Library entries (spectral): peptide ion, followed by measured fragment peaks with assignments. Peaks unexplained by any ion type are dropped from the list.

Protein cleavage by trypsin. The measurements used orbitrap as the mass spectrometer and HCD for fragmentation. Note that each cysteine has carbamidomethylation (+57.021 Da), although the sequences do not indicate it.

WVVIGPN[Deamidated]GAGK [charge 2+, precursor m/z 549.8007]
129.103[472] y1-H2O
204.135[372] y2
258.160[999] a2
286.155[688] b2
332.193[289] y4
544.276[485] y6
601.294[795] y7
714.380[667] y8
813.453[647] y9
Est. probability: 0.95